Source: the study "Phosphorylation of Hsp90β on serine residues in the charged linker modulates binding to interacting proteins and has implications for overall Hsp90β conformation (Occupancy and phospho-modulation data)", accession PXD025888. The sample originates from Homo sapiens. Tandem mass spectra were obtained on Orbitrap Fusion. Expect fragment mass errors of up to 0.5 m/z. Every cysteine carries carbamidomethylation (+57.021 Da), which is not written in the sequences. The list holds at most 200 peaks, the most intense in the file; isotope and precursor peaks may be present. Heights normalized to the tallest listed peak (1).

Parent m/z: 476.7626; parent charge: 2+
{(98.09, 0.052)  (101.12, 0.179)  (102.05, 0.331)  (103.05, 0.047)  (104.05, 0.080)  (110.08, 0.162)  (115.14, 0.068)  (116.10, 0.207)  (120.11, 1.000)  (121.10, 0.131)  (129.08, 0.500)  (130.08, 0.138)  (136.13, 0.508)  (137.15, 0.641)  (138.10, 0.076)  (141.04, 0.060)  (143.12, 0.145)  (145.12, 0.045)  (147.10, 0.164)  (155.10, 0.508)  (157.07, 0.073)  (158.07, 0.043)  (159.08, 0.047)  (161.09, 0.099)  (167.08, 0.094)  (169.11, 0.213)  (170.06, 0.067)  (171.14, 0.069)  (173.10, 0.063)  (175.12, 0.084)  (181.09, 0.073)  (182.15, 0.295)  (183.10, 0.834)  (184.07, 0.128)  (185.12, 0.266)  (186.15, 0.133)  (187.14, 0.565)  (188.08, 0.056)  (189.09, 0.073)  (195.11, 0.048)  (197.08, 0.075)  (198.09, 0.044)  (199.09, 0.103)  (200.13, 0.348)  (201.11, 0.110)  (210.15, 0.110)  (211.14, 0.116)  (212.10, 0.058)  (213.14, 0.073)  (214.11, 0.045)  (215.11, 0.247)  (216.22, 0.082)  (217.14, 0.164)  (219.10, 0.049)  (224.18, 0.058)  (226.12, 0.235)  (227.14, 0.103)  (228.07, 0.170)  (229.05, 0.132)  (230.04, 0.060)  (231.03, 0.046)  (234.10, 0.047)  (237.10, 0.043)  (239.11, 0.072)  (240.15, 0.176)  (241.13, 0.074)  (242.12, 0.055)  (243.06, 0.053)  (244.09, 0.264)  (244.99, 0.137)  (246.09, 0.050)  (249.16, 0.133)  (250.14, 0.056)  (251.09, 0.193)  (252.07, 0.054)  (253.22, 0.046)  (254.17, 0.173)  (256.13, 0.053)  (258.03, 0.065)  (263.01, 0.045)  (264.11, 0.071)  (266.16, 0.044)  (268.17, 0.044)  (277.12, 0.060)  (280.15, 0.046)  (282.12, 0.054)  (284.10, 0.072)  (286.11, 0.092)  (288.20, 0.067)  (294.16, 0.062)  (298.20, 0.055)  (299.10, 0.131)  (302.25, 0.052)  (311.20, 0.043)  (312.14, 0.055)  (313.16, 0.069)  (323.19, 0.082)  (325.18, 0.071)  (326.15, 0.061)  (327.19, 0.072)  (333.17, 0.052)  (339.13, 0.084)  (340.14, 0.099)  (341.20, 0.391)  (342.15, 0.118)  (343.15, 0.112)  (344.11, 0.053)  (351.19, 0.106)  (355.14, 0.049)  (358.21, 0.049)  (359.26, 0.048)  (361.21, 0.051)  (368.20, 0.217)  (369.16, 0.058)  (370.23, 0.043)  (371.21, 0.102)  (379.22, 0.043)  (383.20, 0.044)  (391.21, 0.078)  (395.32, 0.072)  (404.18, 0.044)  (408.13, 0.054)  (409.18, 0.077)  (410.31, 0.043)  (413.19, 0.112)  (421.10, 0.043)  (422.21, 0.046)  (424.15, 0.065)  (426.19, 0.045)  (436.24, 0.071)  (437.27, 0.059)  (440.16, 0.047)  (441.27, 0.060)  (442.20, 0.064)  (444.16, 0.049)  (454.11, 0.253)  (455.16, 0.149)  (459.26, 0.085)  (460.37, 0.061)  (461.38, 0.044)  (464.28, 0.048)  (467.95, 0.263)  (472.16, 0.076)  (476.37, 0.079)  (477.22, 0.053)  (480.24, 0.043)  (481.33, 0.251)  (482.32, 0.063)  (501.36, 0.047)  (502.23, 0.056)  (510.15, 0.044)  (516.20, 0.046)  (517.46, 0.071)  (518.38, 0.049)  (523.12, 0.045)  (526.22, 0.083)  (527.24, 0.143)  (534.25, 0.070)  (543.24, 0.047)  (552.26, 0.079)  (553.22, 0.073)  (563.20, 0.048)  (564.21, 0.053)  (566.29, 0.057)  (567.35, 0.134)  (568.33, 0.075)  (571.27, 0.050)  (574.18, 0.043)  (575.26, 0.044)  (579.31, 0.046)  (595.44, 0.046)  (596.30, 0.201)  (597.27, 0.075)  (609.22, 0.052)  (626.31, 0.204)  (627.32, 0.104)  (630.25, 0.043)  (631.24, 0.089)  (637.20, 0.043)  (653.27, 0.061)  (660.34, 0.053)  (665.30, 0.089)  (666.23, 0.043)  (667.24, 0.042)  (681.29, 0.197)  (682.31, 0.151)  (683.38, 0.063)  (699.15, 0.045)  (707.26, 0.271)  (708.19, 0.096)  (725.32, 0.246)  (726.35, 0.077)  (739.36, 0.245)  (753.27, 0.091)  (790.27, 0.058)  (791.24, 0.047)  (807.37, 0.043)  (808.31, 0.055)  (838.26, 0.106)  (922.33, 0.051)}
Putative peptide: QVEDLNVK(+8)
Probability correct: 0.99
PTMs: a heavy SILAC label on K8
Formula: C34[13C]6H69N9[15N]2O15
Monoisotopic mass: 951.5117 Da
Source protein: Hyaluronan mediated motility receptor (HMMR, O75330)
Taxon: Homo sapiens
Order not fixed by the main ion series: Q1-V2
Labelled peaks: 137.15 [y1-H2O], 155.10 [y1], 200.13 [a2], 467.95 [prec-H2O++], 454.11 [b4-H2O], 481.33 [y4], 725.32 [y6], 368.20 [y3], 596.30 [y5], 681.29 [b6-H2O], 101.12 [a1], 254.17 [y2], 228.07 [b2], 567.35 [b5-H2O], 211.14 [b2-NH3], 210.15 [b2-H2O], 351.19 [y3-NH3], 340.14 [b3-NH3], 339.13 [b3-H2O], 726.35 [y6 M+1], 472.16 [b4], 597.27 [y5 M+1], 482.32 [y4 M+1], 369.16 [y3 M+1]